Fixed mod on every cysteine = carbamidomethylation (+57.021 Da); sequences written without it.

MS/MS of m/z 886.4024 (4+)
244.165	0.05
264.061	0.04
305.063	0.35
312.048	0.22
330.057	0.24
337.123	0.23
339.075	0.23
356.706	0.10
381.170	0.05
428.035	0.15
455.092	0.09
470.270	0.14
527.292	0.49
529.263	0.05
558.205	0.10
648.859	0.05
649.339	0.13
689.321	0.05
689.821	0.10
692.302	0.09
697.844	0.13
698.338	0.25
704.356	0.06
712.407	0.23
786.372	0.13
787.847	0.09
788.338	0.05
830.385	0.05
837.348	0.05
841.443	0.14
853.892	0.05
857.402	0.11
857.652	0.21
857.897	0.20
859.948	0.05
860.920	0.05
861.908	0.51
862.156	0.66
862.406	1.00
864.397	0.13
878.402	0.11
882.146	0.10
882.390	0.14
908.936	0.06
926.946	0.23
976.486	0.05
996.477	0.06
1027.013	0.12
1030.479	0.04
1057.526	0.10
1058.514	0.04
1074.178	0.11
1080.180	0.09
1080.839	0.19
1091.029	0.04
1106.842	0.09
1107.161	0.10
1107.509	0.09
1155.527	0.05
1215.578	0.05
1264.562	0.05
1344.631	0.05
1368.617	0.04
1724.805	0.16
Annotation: [(862.41, "prec-H3PO4++++ iso2"), (862.16, "prec-H3PO4++++ iso1"), (861.91, "prec-H3PO4++++"), (527.29, "y5"), (305.06, "b2"), (712.41, "y7"), (926.95, "y18++"), (1724.81, "y17"), (470.27, "y4"), (882.39, "prec-NH3++++ iso1"), (841.44, "y8"), (1027.01, "y20++"), (882.15, "prec-NH3++++"), (356.71, "y7++"), (558.21, "b5"), (1057.53, "y10"), (1080.18, "y31+++"), (853.89, "y17-H2O++"), (1344.63, "y13"), (1215.58, "y12"), (529.26, "y10++"), (976.49, "y19++"), (1091.03, "y21++")]
Plausible peptides:
- HS[Phospho]PGVSKEDSEEQTVKPGPEEGTSEEGKGPPTR, 90%
PTMs: phosphorylation on S2; Matched intensity: 53%; Cleavages seen: 14 of 32; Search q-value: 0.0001; Residues whose order the peaks leave open: H1-S2, P3-V5, S6-E12, P17-E20, G22-T23, S24-E25, G27-K28, P30-R33

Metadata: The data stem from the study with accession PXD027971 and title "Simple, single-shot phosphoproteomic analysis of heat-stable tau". The study covers Macaca mulatta and Rattus norvegicus. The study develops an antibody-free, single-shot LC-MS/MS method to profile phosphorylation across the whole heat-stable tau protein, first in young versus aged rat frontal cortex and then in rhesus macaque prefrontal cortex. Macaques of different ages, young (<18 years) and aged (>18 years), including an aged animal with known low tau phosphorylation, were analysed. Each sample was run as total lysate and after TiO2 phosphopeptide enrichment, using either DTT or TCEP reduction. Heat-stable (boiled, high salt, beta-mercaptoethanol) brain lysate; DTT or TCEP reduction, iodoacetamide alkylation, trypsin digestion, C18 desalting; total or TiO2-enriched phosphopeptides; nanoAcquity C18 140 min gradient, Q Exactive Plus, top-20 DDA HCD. Proteolysis was carried out with trypsin.